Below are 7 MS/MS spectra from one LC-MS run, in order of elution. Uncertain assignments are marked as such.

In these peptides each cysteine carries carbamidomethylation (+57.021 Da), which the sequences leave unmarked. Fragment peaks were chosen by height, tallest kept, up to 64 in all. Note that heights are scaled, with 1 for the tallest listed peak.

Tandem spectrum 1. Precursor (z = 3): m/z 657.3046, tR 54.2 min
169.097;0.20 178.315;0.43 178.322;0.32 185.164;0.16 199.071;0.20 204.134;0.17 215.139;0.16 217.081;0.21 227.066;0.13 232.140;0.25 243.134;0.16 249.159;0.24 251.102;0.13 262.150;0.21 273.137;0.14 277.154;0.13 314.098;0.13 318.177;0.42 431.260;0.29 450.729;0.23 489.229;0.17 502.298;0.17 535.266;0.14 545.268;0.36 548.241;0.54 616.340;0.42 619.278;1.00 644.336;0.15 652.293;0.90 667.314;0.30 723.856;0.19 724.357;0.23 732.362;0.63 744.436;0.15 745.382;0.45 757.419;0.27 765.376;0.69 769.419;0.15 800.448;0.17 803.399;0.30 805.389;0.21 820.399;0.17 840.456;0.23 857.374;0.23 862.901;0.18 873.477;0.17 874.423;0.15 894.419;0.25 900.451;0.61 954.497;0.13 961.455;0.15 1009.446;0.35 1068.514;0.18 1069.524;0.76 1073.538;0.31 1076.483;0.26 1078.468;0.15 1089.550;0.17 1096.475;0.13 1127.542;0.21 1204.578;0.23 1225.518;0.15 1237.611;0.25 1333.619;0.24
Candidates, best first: {"KGSTDYIEDSEENALNGK": "firm, 99%"}
Ion assignments:
169.097;0.20[b2-NH3+] 178.315;0.43[none] 178.322;0.32[none] 185.164;0.16[none] 199.071;0.20[none] 204.134;0.17[y2+] 215.139;0.16[none] 217.081;0.21[none] 227.066;0.13[none] 232.140;0.25[none] 243.134;0.16[none] 249.159;0.24[none] 251.102;0.13[none] 262.150;0.21[none] 273.137;0.14[none] 277.154;0.13[none] 314.098;0.13[none] 318.177;0.42[y3+] 431.260;0.29[y4+] 450.729;0.23[none] 489.229;0.17[b5+] 502.298;0.17[y5+] 535.266;0.14[none] 545.268;0.36[none] 548.241;0.54[none] 616.340;0.42[y6+] 619.278;1.00[none] 644.336;0.15[none] 652.293;0.90[b6+] 667.314;0.30[none] 723.856;0.19[none] 724.357;0.23[none] 732.362;0.63[none] 744.436;0.15[none] 745.382;0.45[y7+] 757.419;0.27[none] 765.376;0.69[b7+] 769.419;0.15[none] 800.448;0.17[none] 803.399;0.30[none] 805.389;0.21[none] 820.399;0.17[none] 840.456;0.23[none] 857.374;0.23[none] 862.901;0.18[none] 873.477;0.17[none] 874.423;0.15[y8+] 894.419;0.25[b8+] 900.451;0.61[none] 954.497;0.13[none] 961.455;0.15[y9+] 1009.446;0.35[b9+] 1068.514;0.18[none] 1069.524;0.76[none] 1073.538;0.31[none] 1076.483;0.26[y10+] 1078.468;0.15[b10-H2O+] 1089.550;0.17[none] 1096.475;0.13[b10+] 1127.542;0.21[none] 1204.578;0.23[none] 1225.518;0.15[b11+] 1237.611;0.25[none] 1333.619;0.24[none]

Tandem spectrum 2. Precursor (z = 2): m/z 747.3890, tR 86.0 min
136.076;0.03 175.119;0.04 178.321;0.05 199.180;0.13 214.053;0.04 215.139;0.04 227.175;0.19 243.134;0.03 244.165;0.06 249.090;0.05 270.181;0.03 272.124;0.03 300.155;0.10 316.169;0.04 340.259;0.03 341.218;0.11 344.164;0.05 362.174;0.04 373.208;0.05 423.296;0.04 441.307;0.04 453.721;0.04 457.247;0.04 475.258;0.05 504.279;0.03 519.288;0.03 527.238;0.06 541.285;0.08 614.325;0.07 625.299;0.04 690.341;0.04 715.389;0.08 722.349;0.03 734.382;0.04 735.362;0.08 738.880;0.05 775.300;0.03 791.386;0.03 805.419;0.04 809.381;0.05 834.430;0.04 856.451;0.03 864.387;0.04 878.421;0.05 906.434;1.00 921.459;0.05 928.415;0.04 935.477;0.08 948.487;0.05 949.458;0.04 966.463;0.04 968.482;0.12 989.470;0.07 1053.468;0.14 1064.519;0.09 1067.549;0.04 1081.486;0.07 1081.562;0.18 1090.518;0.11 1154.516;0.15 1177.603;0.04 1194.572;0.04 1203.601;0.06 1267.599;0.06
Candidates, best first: {"LLLTM(ox)PSSMSIER": "tentative, 50%", "LLLTM(ox)PSSMSLER": "tentative, 50%"}
Mass alone cannot separate the I and L versions.
Ion assignments (first sequence):
136.076;0.03[none] 175.119;0.04[y1+] 178.321;0.05[none] 199.180;0.13[a2+] 214.053;0.04[none] 215.139;0.04[int LT] 227.175;0.19[b2+] 243.134;0.03[int IE] 244.165;0.06[none] 249.090;0.05[int TM(ox)] 270.181;0.03[none] 272.124;0.03[int PSS] 300.155;0.10[none] 316.169;0.04[none] 340.259;0.03[b3+] 341.218;0.11[none] 344.164;0.05[int LTM(ox)-H2O] 362.174;0.04[int LTM(ox)] 373.208;0.05[none] 423.296;0.04[b4-H2O+] 441.307;0.04[b4+] 453.721;0.04[y8++] 457.247;0.04[none] 475.258;0.05[int LLTM(ox)] 504.279;0.03[y4+] 519.288;0.03[none] 527.238;0.06[y9++] 541.285;0.08[none] 614.325;0.07[none] 625.299;0.04[y11-H2O++] 690.341;0.04[none] 715.389;0.08[prec-CH4SO++] 722.349;0.03[y6+] 734.382;0.04[none] 735.362;0.08[none] 738.880;0.05[prec-NH3++] 775.300;0.03[none] 791.386;0.03[none] 805.419;0.04[none] 809.381;0.05[y7+] 834.430;0.04[none] 856.451;0.03[none] 864.387;0.04[none] 878.421;0.05[none] 906.434;1.00[y8+] 921.459;0.05[none] 928.415;0.04[none] 935.477;0.08[none] 948.487;0.05[none] 949.458;0.04[none] 966.463;0.04[none] 968.482;0.12[none] 989.470;0.07[y9-CH4SO+] 1053.468;0.14[y9+] 1064.519;0.09[none] 1067.549;0.04[none] 1081.486;0.07[none] 1081.562;0.18[none] 1090.518;0.11[y10-CH4SO+] 1154.516;0.15[y10+] 1177.603;0.04[none] 1194.572;0.04[none] 1203.601;0.06[y11-CH4SO+] 1267.599;0.06[y11+]

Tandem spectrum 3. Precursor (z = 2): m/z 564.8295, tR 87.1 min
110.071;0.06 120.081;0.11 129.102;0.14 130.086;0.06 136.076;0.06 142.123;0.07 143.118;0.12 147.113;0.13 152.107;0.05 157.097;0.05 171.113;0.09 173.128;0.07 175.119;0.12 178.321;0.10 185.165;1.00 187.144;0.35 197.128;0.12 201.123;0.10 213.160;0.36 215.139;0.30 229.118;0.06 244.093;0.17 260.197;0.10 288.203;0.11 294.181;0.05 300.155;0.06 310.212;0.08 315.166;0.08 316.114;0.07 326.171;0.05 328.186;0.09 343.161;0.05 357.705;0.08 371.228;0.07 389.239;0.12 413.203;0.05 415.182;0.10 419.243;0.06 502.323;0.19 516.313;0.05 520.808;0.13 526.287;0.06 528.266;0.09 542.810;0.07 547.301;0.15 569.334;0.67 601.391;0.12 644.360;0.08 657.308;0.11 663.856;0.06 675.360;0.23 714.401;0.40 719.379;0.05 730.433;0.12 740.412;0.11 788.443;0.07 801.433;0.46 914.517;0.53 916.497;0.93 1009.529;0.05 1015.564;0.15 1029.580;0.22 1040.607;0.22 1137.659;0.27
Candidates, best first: {"VLDAEVLELK": "firm, 99%"}
Ion assignments:
110.071;0.06[none] 120.081;0.11[none] 129.102;0.14[y1-H2O+] 130.086;0.06[y1-NH3+] 136.076;0.06[none] 142.123;0.07[none] 143.118;0.12[none] 147.113;0.13[y1+] 152.107;0.05[none] 157.097;0.05[none] 171.113;0.09[none] 173.128;0.07[none] 175.119;0.12[none] 178.321;0.10[none] 185.165;1.00[a2+] 187.144;0.35[none] 197.128;0.12[none] 201.123;0.10[none] 213.160;0.36[b2+] 215.139;0.30[none] 229.118;0.06[none] 244.093;0.17[none] 260.197;0.10[y2+] 288.203;0.11[none] 294.181;0.05[none] 300.155;0.06[int LDA] 310.212;0.08[none] 315.166;0.08[none] 316.114;0.07[int DAE] 326.171;0.05[none] 328.186;0.09[b3+] 343.161;0.05[none] 357.705;0.08[none] 371.228;0.07[y3-H2O+] 389.239;0.12[y3+] 413.203;0.05[none] 415.182;0.10[int DAEV] 419.243;0.06[none] 502.323;0.19[y4+] 516.313;0.05[none] 520.808;0.13[none] 526.287;0.06[none] 528.266;0.09[b5+] 542.810;0.07[none] 547.301;0.15[none] 569.334;0.67[none] 601.391;0.12[y5+] 644.360;0.08[none] 657.308;0.11[none] 663.856;0.06[none] 675.360;0.23[none] 714.401;0.40[none] 719.379;0.05[none] 730.433;0.12[y6+] 740.412;0.11[b7+] 788.443;0.07[none] 801.433;0.46[none] 914.517;0.53[none] 916.497;0.93[y8+] 1009.529;0.05[none] 1015.564;0.15[none] 1029.580;0.22[y9+] 1040.607;0.22[none] 1137.659;0.27[none]
Probable co-eluting peptide: LTISPDLIEK (2+), giving 215.139 is b2+; 714.401 is y6+; 801.433 is y7+; 914.517 is y8+; 1015.564 is y9+

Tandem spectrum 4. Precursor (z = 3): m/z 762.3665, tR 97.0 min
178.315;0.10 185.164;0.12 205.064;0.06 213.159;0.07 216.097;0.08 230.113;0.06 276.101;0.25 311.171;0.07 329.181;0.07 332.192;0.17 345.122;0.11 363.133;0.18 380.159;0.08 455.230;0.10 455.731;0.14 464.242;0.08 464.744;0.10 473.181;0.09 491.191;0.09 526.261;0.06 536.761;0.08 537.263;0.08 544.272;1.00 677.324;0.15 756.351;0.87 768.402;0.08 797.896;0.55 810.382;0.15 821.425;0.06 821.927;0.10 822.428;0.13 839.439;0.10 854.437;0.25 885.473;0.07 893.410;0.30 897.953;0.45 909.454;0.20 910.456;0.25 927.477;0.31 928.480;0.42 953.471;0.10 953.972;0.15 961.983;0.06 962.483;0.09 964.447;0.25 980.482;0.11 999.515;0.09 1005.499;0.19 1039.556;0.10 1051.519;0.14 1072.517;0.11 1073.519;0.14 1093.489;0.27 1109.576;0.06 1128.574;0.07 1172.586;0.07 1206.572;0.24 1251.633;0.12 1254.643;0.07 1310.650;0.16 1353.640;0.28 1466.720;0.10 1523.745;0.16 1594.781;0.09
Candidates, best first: {"AGM(ox)SQSLAGLFLEAHPDPDNAK": "firm, 99%"}
Ion assignments:
178.315;0.10[none] 185.164;0.12[none] 205.064;0.06[int GM(ox)] 213.159;0.07[none] 216.097;0.08[int SQ] 230.113;0.06[none] 276.101;0.25[b3+] 311.171;0.07[int QSL-H2O] 329.181;0.07[int QSL] 332.192;0.17[y3+] 345.122;0.11[b4-H2O+] 363.133;0.18[b4+] 380.159;0.08[none] 455.230;0.10[none] 455.731;0.14[none] 464.242;0.08[none] 464.744;0.10[none] 473.181;0.09[b5-H2O+] 491.191;0.09[b5+] 526.261;0.06[y5-H2O+] 536.761;0.08[none] 537.263;0.08[none] 544.272;1.00[y5+] 677.324;0.15[y12++] 756.351;0.87[y7+] 768.402;0.08[none] 797.896;0.55[y15++] 810.382;0.15[none] 821.425;0.06[none] 821.927;0.10[none] 822.428;0.13[none] 839.439;0.10[none] 854.437;0.25[y16++] 885.473;0.07[none] 893.410;0.30[y8+] 897.953;0.45[y17++] 909.454;0.20[none] 910.456;0.25[none] 927.477;0.31[none] 928.480;0.42[none] 953.471;0.10[y18-NH3++] 953.972;0.15[y18-NH3++ isotope] 961.983;0.06[y18++] 962.483;0.09[y18++ isotope] 964.447;0.25[y9+] 980.482;0.11[none] 999.515;0.09[none] 1005.499;0.19[y19++] 1039.556;0.10[none] 1051.519;0.14[none] 1072.517;0.11[none] 1073.519;0.14[none] 1093.489;0.27[y10+] 1109.576;0.06[none] 1128.574;0.07[none] 1172.586;0.07[none] 1206.572;0.24[y11+] 1251.633;0.12[none] 1254.643;0.07[none] 1310.650;0.16[none] 1353.640;0.28[y12+] 1466.720;0.10[y13+] 1523.745;0.16[y14+] 1594.781;0.09[y15+]

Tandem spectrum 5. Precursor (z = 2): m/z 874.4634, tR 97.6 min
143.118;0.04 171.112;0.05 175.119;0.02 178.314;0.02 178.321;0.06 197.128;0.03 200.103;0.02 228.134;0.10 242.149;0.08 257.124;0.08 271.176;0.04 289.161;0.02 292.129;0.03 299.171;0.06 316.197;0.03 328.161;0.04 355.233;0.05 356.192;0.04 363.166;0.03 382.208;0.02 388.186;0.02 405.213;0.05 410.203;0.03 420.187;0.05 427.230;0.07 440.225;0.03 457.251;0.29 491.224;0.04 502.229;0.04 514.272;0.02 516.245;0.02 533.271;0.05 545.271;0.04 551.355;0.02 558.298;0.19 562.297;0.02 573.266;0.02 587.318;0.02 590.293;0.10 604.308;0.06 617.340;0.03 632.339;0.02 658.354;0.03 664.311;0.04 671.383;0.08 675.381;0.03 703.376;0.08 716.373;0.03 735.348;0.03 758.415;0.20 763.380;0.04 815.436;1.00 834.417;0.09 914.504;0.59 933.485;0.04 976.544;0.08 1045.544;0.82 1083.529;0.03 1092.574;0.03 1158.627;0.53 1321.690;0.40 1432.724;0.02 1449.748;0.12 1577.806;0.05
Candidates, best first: {"AVGAQYLMVGSITPAGGR": "firm, 99%"}
Ion assignments:
143.118;0.04[a2+] 171.112;0.05[b2+] 175.119;0.02[y1+] 178.314;0.02[none] 178.321;0.06[none] 197.128;0.03[none] 200.103;0.02[int AQ] 228.134;0.10[b3+] 242.149;0.08[none] 257.124;0.08[int GAQ] 271.176;0.04[a4+] 289.161;0.02[y3+] 292.129;0.03[int QY] 299.171;0.06[b4+] 316.197;0.03[none] 328.161;0.04[none] 355.233;0.05[none] 356.192;0.04[int VGAQ] 363.166;0.03[int AQY] 382.208;0.02[none] 388.186;0.02[none] 405.213;0.05[int QYL] 410.203;0.03[b5-NH3+] 420.187;0.05[int GAQY] 427.230;0.07[b5+] 440.225;0.03[y5-NH3+] 457.251;0.29[y5+] 491.224;0.04[none] 502.229;0.04[none] 514.272;0.02[y11-H2O++] 516.245;0.02[none] 533.271;0.05[none] 545.271;0.04[none] 551.355;0.02[none] 558.298;0.19[y6+] 562.297;0.02[a6+] 573.266;0.02[b6-NH3+] 587.318;0.02[none] 590.293;0.10[b6+] 604.308;0.06[none] 617.340;0.03[none] 632.339;0.02[none] 658.354;0.03[none] 664.311;0.04[none] 671.383;0.08[y7+] 675.381;0.03[a7+] 703.376;0.08[b7+] 716.373;0.03[y14-H2O++] 735.348;0.03[none] 758.415;0.20[y8+] 763.380;0.04[none] 815.436;1.00[y9+] 834.417;0.09[b8+] 914.504;0.59[y10+] 933.485;0.04[b9+] 976.544;0.08[none] 1045.544;0.82[y11+] 1083.529;0.03[none] 1092.574;0.03[none] 1158.627;0.53[y12+] 1321.690;0.40[y13+] 1432.724;0.02[y14-NH3+] 1449.748;0.12[y14+] 1577.806;0.05[y16+]

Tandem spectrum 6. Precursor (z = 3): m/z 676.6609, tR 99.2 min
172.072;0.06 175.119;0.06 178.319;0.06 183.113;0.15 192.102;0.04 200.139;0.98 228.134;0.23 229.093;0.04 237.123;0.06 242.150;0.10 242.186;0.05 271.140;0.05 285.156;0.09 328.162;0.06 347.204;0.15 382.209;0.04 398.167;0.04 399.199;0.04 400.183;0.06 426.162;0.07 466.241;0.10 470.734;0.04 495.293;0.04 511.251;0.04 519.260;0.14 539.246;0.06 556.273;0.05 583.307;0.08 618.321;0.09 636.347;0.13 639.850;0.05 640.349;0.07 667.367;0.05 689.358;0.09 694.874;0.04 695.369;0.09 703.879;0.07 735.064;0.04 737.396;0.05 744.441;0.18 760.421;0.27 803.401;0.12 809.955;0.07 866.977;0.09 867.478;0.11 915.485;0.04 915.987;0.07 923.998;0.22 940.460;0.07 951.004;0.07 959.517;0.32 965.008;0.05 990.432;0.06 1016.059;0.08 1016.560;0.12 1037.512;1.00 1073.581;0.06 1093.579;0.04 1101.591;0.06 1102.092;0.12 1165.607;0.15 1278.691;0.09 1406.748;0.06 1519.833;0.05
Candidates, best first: {"YTPGLNISSEDNTGLSGFR": "tentative, 60%"}
Ion assignments:
172.072;0.06[none] 175.119;0.06[y1+] 178.319;0.06[none] 183.113;0.15[none] 192.102;0.04[none] 200.139;0.98[none] 228.134;0.23[none] 229.093;0.04[none] 237.123;0.06[a2+] 242.150;0.10[none] 242.186;0.05[none] 271.140;0.05[none] 285.156;0.09[none] 328.162;0.06[none] 347.204;0.15[none] 382.209;0.04[none] 398.167;0.04[none] 399.199;0.04[none] 400.183;0.06[none] 426.162;0.07[none] 466.241;0.10[y4+] 470.734;0.04[none] 495.293;0.04[none] 511.251;0.04[none] 519.260;0.14[none] 539.246;0.06[y10-H2O++] 556.273;0.05[none] 583.307;0.08[none] 618.321;0.09[none] 636.347;0.13[y6+] 639.850;0.05[none] 640.349;0.07[none] 667.367;0.05[none] 689.358;0.09[none] 694.874;0.04[none] 695.369;0.09[none] 703.879;0.07[none] 735.064;0.04[none] 737.396;0.05[y7+] 744.441;0.18[none] 760.421;0.27[none] 803.401;0.12[none] 809.955;0.07[none] 866.977;0.09[none] 867.478;0.11[none] 915.485;0.04[none] 915.987;0.07[none] 923.998;0.22[none] 940.460;0.07[none] 951.004;0.07[none] 959.517;0.32[none] 965.008;0.05[none] 990.432;0.06[none] 1016.059;0.08[none] 1016.560;0.12[none] 1037.512;1.00[none] 1073.581;0.06[none] 1093.579;0.04[none] 1101.591;0.06[none] 1102.092;0.12[none] 1165.607;0.15[none] 1278.691;0.09[none] 1406.748;0.06[none] 1519.833;0.05[none]
Probable co-eluting peptide: NIGDVGNLANNVLQLKPHNAGVDTAR (4+), giving 228.134 is b2+; 285.156 is b3+; 347.204 is y3+; 400.183 is b4+; 556.273 is b6+; 618.321 is y6+; 689.358 is y7+; 803.401 is y8+; 940.460 is y9+; 1037.512 is y10+; 1165.607 is y11+; 1278.691 is y12+; 1406.748 is y13+; 1519.833 is y14+

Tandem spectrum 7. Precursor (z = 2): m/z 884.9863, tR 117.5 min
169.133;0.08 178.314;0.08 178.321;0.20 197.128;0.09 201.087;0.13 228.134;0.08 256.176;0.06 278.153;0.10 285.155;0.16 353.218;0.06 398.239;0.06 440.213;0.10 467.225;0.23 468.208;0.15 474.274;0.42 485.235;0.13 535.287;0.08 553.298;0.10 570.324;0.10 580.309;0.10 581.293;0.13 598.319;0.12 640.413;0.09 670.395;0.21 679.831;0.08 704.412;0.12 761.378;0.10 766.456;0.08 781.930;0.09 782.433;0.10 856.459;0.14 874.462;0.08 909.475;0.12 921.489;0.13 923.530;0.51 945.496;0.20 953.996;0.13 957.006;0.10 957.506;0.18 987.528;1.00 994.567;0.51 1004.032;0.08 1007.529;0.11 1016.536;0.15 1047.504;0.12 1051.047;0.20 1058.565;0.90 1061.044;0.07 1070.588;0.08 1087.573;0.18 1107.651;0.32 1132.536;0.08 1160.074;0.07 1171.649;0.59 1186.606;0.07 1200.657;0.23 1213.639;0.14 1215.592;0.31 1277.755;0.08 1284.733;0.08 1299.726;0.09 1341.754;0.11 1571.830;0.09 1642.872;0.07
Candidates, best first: {"EALNGLIAPADM(ox)GLIVR": "good, 90%"}
Ion assignments:
169.133;0.08[none] 178.314;0.08[none] 178.321;0.20[none] 197.128;0.09[none] 201.087;0.13[b2+] 228.134;0.08[none] 256.176;0.06[none] 278.153;0.10[none] 285.155;0.16[int LNG] 353.218;0.06[int IAPA] 398.239;0.06[int LNGL] 440.213;0.10[none] 467.225;0.23[b5-H2O+] 468.208;0.15[b5-NH3+] 474.274;0.42[none] 485.235;0.13[b5+] 535.287;0.08[none] 553.298;0.10[none] 570.324;0.10[a6+] 580.309;0.10[b6-H2O+] 581.293;0.13[b6-NH3+] 598.319;0.12[b6+] 640.413;0.09[y6-CH4SO+] 670.395;0.21[none] 679.831;0.08[none] 704.412;0.12[y6+] 761.378;0.10[none] 766.456;0.08[none] 781.930;0.09[none] 782.433;0.10[b8+] 856.459;0.14[none] 874.462;0.08[none] 909.475;0.12[none] 921.489;0.13[none] 923.530;0.51[y9-CH4SO+] 945.496;0.20[none] 953.996;0.13[none] 957.006;0.10[none] 957.506;0.18[none] 987.528;1.00[y9+] 994.567;0.51[y10-CH4SO+] 1004.032;0.08[none] 1007.529;0.11[none] 1016.536;0.15[none] 1047.504;0.12[none] 1051.047;0.20[none] 1058.565;0.90[y10+] 1061.044;0.07[none] 1070.588;0.08[none] 1087.573;0.18[none] 1107.651;0.32[y11-CH4SO+] 1132.536;0.08[none] 1160.074;0.07[none] 1171.649;0.59[y11+] 1186.606;0.07[none] 1200.657;0.23[none] 1213.639;0.14[none] 1215.592;0.31[none] 1277.755;0.08[y13-CH4SO+] 1284.733;0.08[y12+] 1299.726;0.09[none] 1341.754;0.11[y13+] 1571.830;0.09[none] 1642.872;0.07[none]
Probable co-eluting peptide: VRPGEKVPVDGSVLEGESAVDESMLTGEPVPVMK (4+), giving 256.176 is b2+; 278.153 is y2+; 474.274 is y4+; 670.395 is y6+; 766.456 is b7+; 856.459 is y8+; 957.506 is y9+; 1070.588 is y10+

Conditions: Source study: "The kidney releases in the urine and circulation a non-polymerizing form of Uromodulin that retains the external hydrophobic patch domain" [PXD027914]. Sample conditions: organism: Homo sapiens; method: Orbitrap Fusion Lumos, trypsin digest, EThcD. The protease used was trypsin. Fragmentation = HCD.